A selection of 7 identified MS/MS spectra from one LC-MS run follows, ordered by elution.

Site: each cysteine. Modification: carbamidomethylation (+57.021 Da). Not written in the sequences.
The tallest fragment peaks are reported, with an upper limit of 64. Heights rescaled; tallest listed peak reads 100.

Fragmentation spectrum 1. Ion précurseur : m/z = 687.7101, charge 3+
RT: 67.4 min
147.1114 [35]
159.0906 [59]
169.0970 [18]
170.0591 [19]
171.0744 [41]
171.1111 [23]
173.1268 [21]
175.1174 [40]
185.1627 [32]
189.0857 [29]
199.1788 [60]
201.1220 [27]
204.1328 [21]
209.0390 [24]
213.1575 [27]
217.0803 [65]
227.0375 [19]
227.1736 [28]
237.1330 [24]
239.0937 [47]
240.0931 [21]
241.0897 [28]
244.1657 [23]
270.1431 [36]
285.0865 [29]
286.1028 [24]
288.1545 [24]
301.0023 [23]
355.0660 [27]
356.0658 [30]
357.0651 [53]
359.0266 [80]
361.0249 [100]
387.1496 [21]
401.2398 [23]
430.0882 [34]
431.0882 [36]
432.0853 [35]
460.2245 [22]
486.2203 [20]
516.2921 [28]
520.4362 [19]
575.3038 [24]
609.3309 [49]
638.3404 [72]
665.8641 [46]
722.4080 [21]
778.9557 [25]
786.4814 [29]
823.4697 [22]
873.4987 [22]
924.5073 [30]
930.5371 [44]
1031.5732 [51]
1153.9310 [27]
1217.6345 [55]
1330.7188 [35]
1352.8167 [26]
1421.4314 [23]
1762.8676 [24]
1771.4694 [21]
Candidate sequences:
1) TDSTVLILGETGSGKELIAR selected as M+1 (0.99)
Formula: C88H154N24O32 | Share of listed intensity explained: 34% | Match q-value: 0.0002
Annotation:
m/z 175.12: y1
m/z 189.09: a2
m/z 217.08: b2
m/z 270.14: int(STV-18)
m/z 286.10: b3-18
m/z 288.15: int(STV)
m/z 387.15: b4-18
m/z 401.24: int(STVL)
m/z 486.22: b5-18
m/z 516.29: y10^2
m/z 609.33: y12^2
m/z 665.86: y13^2
m/z 722.41: y14^2
m/z 778.96: y15^2
m/z 786.48: y7
m/z 873.50: y8
m/z 930.54: y9
m/z 1031.57: y10
m/z 1217.63: y12
m/z 1330.72: y13

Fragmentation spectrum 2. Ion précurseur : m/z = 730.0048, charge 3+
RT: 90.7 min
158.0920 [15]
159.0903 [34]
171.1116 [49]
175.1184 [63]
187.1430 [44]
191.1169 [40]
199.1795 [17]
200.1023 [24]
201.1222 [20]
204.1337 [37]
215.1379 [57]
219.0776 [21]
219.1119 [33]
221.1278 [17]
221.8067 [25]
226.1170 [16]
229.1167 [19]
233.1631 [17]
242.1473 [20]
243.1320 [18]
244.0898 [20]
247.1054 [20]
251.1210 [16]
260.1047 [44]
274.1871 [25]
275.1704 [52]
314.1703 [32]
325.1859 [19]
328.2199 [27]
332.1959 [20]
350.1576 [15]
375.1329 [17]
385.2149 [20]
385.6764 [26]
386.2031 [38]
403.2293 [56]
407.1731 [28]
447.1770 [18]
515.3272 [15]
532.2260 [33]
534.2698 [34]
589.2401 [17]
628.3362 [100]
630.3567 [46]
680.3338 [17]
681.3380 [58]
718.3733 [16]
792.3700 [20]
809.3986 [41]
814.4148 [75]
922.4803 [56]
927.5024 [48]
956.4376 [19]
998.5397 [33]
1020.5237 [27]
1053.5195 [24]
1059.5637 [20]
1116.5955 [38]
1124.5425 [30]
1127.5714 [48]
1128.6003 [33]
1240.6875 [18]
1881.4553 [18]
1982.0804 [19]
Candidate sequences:
1) VAMQDATAQM[Oxidation]AMLQFMQAGK selected as M+1 (0.85)
2) VAM[Oxidation]QDATAQMAMLQFMQAGK selected as M+1 (0.15)
Positional isomers that this scan does not fully resolve.
Formula: C91H151N25O29S4 | Share of listed intensity explained: 26% | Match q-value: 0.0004
Annotation (best match):
m/z 171.11: b2
m/z 204.13: y2
m/z 275.17: y3
m/z 375.13: int(MQD)
m/z 386.20: y4-17
m/z 403.23: y4
m/z 407.17: int(QFM)
m/z 534.27: y5
m/z 681.34: y6
m/z 792.37: y7-17
m/z 809.40: y7
m/z 922.48: y8
m/z 1053.52: y9

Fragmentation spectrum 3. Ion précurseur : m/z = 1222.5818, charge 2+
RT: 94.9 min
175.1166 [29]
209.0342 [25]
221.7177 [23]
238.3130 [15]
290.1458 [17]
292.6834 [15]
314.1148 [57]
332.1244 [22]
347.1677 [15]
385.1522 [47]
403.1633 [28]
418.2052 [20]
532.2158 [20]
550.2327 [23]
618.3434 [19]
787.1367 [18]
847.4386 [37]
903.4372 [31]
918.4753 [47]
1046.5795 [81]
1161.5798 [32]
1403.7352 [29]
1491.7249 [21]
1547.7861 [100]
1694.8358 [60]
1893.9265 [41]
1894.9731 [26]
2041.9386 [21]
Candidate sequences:
1) EMAAFAQFGSELDKATQMQLAR selected as M+1 (0.98)
Formula: C105H167N29O34S2 | Share of listed intensity explained: 82% | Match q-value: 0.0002
Annotation:
m/z 175.12: y1
m/z 290.15: int(AAF)
m/z 314.11: b3-18
m/z 332.12: b3
m/z 347.17: int(FAQ)
m/z 385.15: b4-18
m/z 403.16: b4
m/z 418.21: int(AFAQ)
m/z 532.22: b5-18
m/z 550.23: b5
m/z 618.34: y5
m/z 847.44: y7
m/z 903.44: y16-17^2
m/z 918.48: y8
m/z 1046.58: y9
m/z 1161.58: y10
m/z 1403.74: y12
m/z 1547.79: y14
m/z 1694.84: y15
m/z 1893.93: y17

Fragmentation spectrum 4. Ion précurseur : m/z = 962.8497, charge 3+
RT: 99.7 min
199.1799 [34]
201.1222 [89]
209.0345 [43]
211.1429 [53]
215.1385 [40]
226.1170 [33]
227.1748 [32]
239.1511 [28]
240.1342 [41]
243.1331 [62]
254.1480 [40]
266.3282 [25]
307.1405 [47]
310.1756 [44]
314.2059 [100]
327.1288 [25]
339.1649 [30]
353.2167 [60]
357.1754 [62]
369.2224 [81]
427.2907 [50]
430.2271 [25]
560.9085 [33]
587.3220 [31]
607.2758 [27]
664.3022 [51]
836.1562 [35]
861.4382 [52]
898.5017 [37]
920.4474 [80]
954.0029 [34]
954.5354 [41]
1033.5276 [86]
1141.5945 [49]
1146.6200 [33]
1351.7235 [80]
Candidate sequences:
1) IETYYHLLLMQKPLFSAAIDQVYK selected as M+2 (0.90)
Formula: C137H210N30O36S | Share of listed intensity explained: 36% | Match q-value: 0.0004
Annotation:
m/z 215.14: a2
m/z 243.13: b2
m/z 310.18: y2
m/z 357.18: int(IDQ)
m/z 587.32: int(PLFSAA)
m/z 861.44: y15-17^2
m/z 920.45: b7
m/z 1033.53: b8
m/z 1141.59: y10
m/z 1146.62: b9
m/z 1351.72: y12

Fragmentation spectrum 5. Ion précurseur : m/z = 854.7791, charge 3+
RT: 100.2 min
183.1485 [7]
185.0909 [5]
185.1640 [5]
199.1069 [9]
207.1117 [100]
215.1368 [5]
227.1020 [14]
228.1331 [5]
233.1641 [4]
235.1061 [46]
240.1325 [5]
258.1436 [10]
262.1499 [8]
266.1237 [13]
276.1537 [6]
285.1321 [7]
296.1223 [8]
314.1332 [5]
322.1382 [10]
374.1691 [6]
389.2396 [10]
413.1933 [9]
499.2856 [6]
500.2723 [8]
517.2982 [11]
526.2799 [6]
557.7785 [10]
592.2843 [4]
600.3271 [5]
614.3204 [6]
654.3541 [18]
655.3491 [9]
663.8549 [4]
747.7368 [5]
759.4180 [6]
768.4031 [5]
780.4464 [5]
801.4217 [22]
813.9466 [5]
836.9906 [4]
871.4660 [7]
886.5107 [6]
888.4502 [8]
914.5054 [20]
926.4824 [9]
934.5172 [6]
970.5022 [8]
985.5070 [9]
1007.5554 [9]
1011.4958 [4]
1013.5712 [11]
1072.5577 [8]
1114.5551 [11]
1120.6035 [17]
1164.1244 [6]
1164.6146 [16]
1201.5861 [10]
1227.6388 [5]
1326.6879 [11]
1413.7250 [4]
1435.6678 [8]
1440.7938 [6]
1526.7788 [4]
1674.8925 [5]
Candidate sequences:
1) SFSPEFLNRIDEIVIFHQLEK selected as M+1 (0.98)
Formula: C119H181N29O34 | Share of listed intensity explained: 62% | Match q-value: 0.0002
Annotation:
m/z 185.09: int(SP)
m/z 199.11: int(PE-28)
m/z 207.11: a2
m/z 227.10: int(PE)
m/z 228.13: int(LN)
m/z 235.11: b2
m/z 258.14: y2-18
m/z 266.12: int(HQ)
m/z 276.15: y2
m/z 285.13: int(FH)
m/z 296.12: int(SPE-18)
m/z 314.13: int(SPE)
m/z 322.14: b3
m/z 374.17: int(PEF)
m/z 389.24: y3
m/z 413.19: int(FHQ)
m/z 499.29: y4-18
m/z 500.27: y4-17
m/z 517.30: y4
m/z 654.35: y5
m/z 801.42: y6
m/z 914.51: y7
m/z 1007.56: y16^2
m/z 1013.57: y8
m/z 1120.60: y18^2
m/z 1164.12: y19^2
m/z 1435.67: b12

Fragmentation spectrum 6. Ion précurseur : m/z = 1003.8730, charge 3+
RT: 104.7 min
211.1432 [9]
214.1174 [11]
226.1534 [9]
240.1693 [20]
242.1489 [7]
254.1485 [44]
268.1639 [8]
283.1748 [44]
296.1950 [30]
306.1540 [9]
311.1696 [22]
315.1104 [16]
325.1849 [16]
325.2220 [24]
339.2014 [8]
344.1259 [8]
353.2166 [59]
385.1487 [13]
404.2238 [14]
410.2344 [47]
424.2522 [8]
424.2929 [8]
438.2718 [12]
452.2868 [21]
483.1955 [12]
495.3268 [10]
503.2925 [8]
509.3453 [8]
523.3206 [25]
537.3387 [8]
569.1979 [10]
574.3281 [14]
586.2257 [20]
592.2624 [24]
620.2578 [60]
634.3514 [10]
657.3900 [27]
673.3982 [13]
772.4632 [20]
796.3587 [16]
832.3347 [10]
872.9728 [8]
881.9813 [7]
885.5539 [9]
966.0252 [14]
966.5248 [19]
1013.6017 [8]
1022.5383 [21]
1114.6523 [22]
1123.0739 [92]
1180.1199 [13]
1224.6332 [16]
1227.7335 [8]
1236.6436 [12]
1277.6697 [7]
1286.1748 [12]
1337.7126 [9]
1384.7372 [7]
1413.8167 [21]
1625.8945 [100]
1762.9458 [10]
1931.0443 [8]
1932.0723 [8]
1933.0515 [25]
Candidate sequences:
1) AGLPVVNIPGCPAHPDWITQIVVAVATGR selected as M+1 (0.99)
Formula: C136H218N38O37S | Share of listed intensity explained: 53% | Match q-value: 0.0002
Annotation:
m/z 242.15: b3
m/z 268.16: int(GLP)
m/z 296.20: int(PVV)
m/z 306.15: int(PAH)
m/z 315.11: int(PGC)
m/z 325.18: int(NIP)
m/z 339.20: b4
m/z 404.22: y4
m/z 424.25: int(VNIP)
m/z 438.27: b5
m/z 503.29: y5
m/z 509.35: a6
m/z 523.32: int(PVVNI)
m/z 537.34: b6
m/z 574.33: y6
m/z 620.26: int(PGCPAH)
m/z 634.35: b7-17
m/z 673.40: y7
m/z 772.46: y8
m/z 872.97: y16-18^2
m/z 881.98: y16^2
m/z 885.55: y9
m/z 966.03: y18^2
m/z 966.52: y18^2 iso1
m/z 1013.60: y10
m/z 1114.65: y11
m/z 1123.07: y21^2
m/z 1227.73: y12
m/z 1236.64: y23^2
m/z 1277.67: y24-17^2
m/z 1286.17: y24^2
m/z 1413.82: y13
m/z 1625.89: y15
m/z 1762.95: y16
m/z 1931.04: y18

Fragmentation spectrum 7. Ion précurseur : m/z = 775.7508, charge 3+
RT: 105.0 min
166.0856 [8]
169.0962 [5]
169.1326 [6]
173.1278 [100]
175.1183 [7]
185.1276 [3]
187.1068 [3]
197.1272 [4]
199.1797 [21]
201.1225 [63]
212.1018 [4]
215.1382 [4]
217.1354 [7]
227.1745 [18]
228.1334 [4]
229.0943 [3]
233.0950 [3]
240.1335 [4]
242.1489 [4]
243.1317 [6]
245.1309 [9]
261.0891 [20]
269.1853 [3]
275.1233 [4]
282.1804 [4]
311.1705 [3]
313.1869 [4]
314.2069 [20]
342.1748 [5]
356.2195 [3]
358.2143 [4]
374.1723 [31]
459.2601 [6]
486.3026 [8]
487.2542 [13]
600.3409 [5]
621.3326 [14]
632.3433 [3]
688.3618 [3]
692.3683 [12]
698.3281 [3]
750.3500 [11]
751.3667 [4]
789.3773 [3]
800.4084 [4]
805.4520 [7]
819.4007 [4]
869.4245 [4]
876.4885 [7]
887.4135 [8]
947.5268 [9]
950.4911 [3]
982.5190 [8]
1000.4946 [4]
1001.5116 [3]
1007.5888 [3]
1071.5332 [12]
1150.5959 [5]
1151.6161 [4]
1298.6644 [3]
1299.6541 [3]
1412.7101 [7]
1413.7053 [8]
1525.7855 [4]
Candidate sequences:
1) TVIIMELINNIALHHGGFSVF (0.99)
Formula: C108H169N27O28S | Error: -2.0 ppm | Share of listed intensity explained: 73% | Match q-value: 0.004
Annotation:
m/z 166.09: y1
m/z 169.10: int(SV-18)
m/z 173.13: a2
m/z 185.13: int(IA)
m/z 187.11: int(SV)
m/z 199.18: int(II-28)
m/z 201.12: b2
m/z 215.14: int(EL-28)
m/z 217.14: int(IM-28)
m/z 227.17: int(II)
m/z 228.13: int(IN)
m/z 229.09: int(NN)
m/z 233.10: int(ME-28)
m/z 243.13: int(EL)
m/z 245.13: int(IM)
m/z 261.09: int(ME)
m/z 275.12: int(HH)
m/z 314.21: b3
m/z 342.17: int(INN)
m/z 356.22: int(ELI)
m/z 358.21: int(IIM)
m/z 374.17: int(IME)
m/z 487.25: int(IIME)
m/z 750.35: y7
m/z 876.49: b16-18^2
m/z 887.41: y8
m/z 1000.49: y9
m/z 1071.53: y10
m/z 1298.66: y12
m/z 1412.71: y13
m/z 1413.71: y13 iso1
m/z 1525.79: y14

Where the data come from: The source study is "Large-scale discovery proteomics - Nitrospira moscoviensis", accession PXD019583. The analysed material came from Nitrospira moscoviensis. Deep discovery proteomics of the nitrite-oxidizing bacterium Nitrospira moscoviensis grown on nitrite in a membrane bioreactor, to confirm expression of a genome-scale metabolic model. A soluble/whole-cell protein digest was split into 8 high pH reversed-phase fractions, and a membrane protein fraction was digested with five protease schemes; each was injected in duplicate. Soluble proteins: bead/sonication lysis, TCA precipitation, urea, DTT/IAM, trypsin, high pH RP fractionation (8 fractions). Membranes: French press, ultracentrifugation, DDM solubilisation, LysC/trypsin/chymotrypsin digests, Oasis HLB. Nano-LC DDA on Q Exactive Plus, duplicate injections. Sample conditions: run type: fraction series; strain: M-1; genome: NZ_CP011801.1; material: cells; medium: NOB mineral salts medium with nitrite; setting: membrane bioreactor, steady state; extract: soluble protein fraction, high pH reversed-phase fractionated; fraction: high pH fraction 8. Digestion protease: trypsin.